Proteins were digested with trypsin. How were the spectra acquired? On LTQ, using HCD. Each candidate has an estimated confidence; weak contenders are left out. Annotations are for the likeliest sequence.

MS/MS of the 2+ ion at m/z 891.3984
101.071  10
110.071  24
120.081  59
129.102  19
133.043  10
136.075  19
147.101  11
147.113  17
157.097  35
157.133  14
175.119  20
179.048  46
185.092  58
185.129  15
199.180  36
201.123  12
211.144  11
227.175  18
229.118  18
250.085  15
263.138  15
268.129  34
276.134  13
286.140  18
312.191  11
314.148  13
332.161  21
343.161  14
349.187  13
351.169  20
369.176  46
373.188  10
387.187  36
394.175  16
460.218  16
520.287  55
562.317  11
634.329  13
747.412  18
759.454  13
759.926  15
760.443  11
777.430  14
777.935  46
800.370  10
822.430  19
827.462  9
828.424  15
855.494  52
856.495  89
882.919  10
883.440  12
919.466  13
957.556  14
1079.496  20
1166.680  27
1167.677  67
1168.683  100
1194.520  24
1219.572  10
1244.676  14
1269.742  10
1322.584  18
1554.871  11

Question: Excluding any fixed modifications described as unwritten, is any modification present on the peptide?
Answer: Reportable modification: yes; carbamidomethylation on C7.

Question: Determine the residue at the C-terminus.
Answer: That is arginine (R).

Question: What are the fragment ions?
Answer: y1 +R at 175.119, y4 +PFT at 520.287, y5 +N at 634.329, y6 +L at 747.412, y8 +GD at 919.466, y9 +C[+57.0215] at 1079.496, y10 +D at 1194.520, y11 +Q at 1322.584, b2 +SP at 185.092, b3 +F at 332.161, b4 +Q at 460.218, b3-H2O at 314.148, a2 at 157.097, internal GDL at 286.140, internal DLN at 343.161, internal PFQ at 373.188, immonium Q at 101.071, immonium F at 120.081, immonium C(cam) at 133.043

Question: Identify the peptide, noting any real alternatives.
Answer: SPFQQDC[+57.0215]GDLNPFTR
Confidence in the match: 99%

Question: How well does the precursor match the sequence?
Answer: The deviation from the calculated m/z of 891.3992 is -0.9 ppm.